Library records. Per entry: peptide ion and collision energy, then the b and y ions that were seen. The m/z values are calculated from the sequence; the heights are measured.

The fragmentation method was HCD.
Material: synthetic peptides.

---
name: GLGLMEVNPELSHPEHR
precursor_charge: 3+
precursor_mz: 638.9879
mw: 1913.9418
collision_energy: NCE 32
mz_array: [171.113, 175.119, 228.134, 312.178, 338.170, 341.218, 381.686, 438.228, 441.220, 472.259, 502.749, 538.273, 551.275, 601.301, 608.297, 657.831, 675.332, 722.352, 737.872, 762.364, 787.873, 844.415, 872.925, 875.448, 1004.491, 1101.544, 1215.587, 1314.655, 1443.698]
intensity_array: [50, 26, 100, 34, 5, 14, 2, 10, 4, 3, 4, 87, 96, 2, 63, 48, 28, 43, 2, 39, 69, 6, 21, 24, 10, 69, 20, 6, 2]
assignment: ["b(2)+", "y(1)+", "b(3)+", "y(2)+", "y(5)++", "b(4)+", "y(6)++", "y(7)++", "y(3)+", "b(5)+", "y(8)++", "y(4)+", "y(9)++", "b(6)+", "y(10)++", "y(11)++", "y(5)+", "y(12)++", "b(14)++", "y(6)+", "y(13)++", "y(14)++", "y(15)++", "y(7)+", "y(8)+", "y(9)+", "y(10)+", "y(11)+", "y(12)+"]

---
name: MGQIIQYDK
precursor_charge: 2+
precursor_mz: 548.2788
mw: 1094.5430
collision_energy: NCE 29
mz_array: [147.113, 189.069, 262.140, 317.128, 333.676, 425.203, 430.212, 454.248, 543.296, 553.262, 666.346, 779.430, 907.488, 964.510]
intensity_array: [23, 20, 29, 84, 3, 60, 19, 3, 3, 47, 100, 68, 13, 72]
assignment: ["y(1)+", "b(2)+", "y(2)+", "b(3)+", "y(5)++", "y(3)+", "b(4)+", "y(7)++", "b(5)+", "y(4)+", "y(5)+", "y(6)+", "y(7)+", "y(8)+"]

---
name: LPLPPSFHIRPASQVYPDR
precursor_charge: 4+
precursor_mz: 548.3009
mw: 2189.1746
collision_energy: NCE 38
mz_array: [175.119, 211.144, 275.635, 290.146, 387.199, 480.257, 516.759, 529.279, 550.262, 558.290, 590.641, 594.810, 622.992, 649.330, 651.352, 719.881, 771.433, 777.389, 793.415, 836.931, 864.421, 885.458, 889.493, 933.984, 935.458, 990.526, 1032.511]
intensity_array: [60, 41, 1, 3, 44, 9, 3, 1, 28, 6, 38, 12, 63, 12, 24, 28, 2, 3, 16, 40, 4, 100, 1, 25, 4, 2, 13]
assignment: ["y(1)+", "b(2)+", "y(4)++", "y(2)+", "y(3)+", "y(12)+++", "y(9)++", "y(13)+++", "y(4)+", "y(14)+++", "y(15)+++", "y(10)++", "y(16)+++", "y(5)+", "y(11)++", "y(12)++", "b(14)++", "y(6)+", "y(13)++", "y(14)++", "y(7)+", "y(15)++", "b(8)+", "y(16)++", "y(8)+", "y(17)++", "y(9)+"]

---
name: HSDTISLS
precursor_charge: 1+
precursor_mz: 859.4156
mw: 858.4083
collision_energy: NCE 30
mz_array: [225.098, 340.125, 441.173, 554.257, 641.289, 754.373]
intensity_array: [84, 78, 50, 100, 67, 77]
assignment: ["b(2)+", "b(3)+", "b(4)+", "b(5)+", "b(6)+", "b(7)+"]

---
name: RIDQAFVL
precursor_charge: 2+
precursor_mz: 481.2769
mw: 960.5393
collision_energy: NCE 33
mz_array: [132.102, 231.170, 257.143, 292.661, 385.219, 513.278, 584.315, 731.383, 830.452]
intensity_array: [23, 16, 5, 5, 14, 27, 93, 100, 20]
assignment: ["y(1)+", "y(2)+", "b(4)++", "b(5)++", "b(3)+", "b(4)+", "b(5)+", "b(6)+", "b(7)+"]

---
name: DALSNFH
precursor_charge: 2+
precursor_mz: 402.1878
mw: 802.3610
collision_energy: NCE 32
mz_array: [156.077, 187.071, 300.155, 303.145, 417.188, 504.220, 617.304]
intensity_array: [100, 36, 3, 38, 10, 67, 23]
assignment: ["y(1)+", "b(2)+", "b(3)+", "y(2)+", "y(3)+", "y(4)+", "y(5)+"]

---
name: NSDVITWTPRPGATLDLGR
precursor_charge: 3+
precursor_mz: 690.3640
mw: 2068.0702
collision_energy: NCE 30
mz_array: [175.119, 202.082, 317.109, 345.224, 416.178, 529.262, 576.828, 627.352, 630.309, 720.391, 770.915, 827.457, 876.991, 899.495, 934.505, 978.021]
intensity_array: [3, 28, 31, 32, 20, 2, 15, 23, 2, 35, 100, 84, 26, 2, 23, 6]
assignment: ["y(1)+", "b(2)+", "b(3)+", "y(3)+", "b(4)+", "b(5)+", "y(11)++", "y(12)++", "b(6)+", "y(13)++", "y(14)++", "y(15)++", "y(16)++", "y(9)+", "y(17)++", "y(18)++"]